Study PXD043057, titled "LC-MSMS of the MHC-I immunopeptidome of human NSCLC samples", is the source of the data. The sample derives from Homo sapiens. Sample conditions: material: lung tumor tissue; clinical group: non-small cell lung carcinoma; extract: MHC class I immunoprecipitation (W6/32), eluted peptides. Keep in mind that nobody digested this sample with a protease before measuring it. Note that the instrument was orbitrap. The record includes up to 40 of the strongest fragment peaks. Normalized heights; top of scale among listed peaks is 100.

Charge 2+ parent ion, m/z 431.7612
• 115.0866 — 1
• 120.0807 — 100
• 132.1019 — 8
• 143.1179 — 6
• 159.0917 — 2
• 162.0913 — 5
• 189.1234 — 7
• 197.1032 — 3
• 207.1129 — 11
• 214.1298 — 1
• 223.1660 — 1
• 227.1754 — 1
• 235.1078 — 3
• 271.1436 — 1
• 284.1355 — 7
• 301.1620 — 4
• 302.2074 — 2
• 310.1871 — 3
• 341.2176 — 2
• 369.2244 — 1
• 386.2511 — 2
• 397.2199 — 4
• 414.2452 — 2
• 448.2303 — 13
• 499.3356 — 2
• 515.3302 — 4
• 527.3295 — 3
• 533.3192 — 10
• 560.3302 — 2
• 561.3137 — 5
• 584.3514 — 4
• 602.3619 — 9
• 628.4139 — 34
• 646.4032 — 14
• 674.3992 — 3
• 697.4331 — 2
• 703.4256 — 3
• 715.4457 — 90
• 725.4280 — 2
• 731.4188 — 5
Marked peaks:
120.0807  imm F
132.1019  y1
189.1234  y2
207.1129  a2
214.1298  GR internal
227.1754  IL internal
235.1078  b2
301.1620  SGR internal
302.2074  y3
414.2452  SGRI internal
448.2303  b4
533.3192  a5
561.3137  b5
628.4139  y6
646.4032  a6
674.3992  b6
697.4331  y7-H2O
703.4256  a7
715.4457  y7
731.4188  b7
First choice: FSGRILGL
Posterior probability: 99%
Chemical formula: C40H67N11O10
Theoretical neutral mass: 861.5072 Da
Precursor mass error: +0.7 ppm
Explained intensity: 83%
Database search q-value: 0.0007